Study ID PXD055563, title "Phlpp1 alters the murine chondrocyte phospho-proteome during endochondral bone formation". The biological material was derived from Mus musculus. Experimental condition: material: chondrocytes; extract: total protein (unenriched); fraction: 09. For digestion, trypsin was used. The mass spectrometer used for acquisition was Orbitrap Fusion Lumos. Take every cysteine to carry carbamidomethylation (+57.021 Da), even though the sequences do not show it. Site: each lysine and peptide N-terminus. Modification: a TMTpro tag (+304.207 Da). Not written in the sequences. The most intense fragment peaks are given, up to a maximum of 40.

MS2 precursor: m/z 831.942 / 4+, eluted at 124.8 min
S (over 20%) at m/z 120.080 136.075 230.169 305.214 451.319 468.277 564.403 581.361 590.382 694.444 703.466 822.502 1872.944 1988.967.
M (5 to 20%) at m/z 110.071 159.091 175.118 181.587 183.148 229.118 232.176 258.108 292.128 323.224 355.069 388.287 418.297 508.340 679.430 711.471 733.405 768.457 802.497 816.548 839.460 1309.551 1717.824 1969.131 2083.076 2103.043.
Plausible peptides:
1. YLLQYQEPIPCEQLVTALCDIK with a sodium ion in place of a proton (+21.982 Da); the site is not settled (confidence 0.90)
Source protein: Proteasome subunit alpha type-4 (Psma4, Q9R1P0)
Location: 97-118
Neutral mass: 3323.739 Da
Fragment assignments:
451.319: y(1)
822.502: b(4)
1872.944: y(13)
694.444: b(3)
581.361: b(2)
136.075: imm(Y)
468.277: b(1)
1988.967: b(13)
305.214: whole tag
564.403: y(2)
839.460: y(4)
2083.076: y(15)
679.430: y(3)
229.118: int(DI)
292.128: int(QY)
258.108: int(QE)